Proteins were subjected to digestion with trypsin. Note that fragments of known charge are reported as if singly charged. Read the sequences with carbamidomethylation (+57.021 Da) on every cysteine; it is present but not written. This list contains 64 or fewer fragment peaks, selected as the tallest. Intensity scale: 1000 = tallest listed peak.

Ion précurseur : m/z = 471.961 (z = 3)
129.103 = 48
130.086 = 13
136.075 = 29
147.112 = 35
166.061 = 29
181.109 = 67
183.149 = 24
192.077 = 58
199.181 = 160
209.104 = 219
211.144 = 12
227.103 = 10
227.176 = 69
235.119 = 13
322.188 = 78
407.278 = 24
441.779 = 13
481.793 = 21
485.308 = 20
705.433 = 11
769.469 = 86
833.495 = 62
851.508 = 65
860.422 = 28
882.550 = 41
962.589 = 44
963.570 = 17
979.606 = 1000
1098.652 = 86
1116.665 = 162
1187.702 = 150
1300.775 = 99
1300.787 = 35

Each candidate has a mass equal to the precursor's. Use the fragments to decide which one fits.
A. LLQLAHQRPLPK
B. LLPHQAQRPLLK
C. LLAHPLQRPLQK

Candidate C. Matched b and y ions: 4 for A, 4 for B and 10 for C.

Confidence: 99%
Ion assignments: y1-H2O (129.103), y1-NH3 (130.086), y1 (147.112), internal-AH-CO (181.109), internal-PL-CO (183.149), a2 (199.181), internal-AH (209.104), internal-PL (211.144), b2 (227.176), internal-HP (235.119), internal-LAH (322.188), y7^2 (441.779), y8-NH3^2 (481.793), y4 (485.308), y6 (769.469), y7 (882.550), y8 (979.606), y9 (1116.665), y10 (1187.702), y11 (1300.787)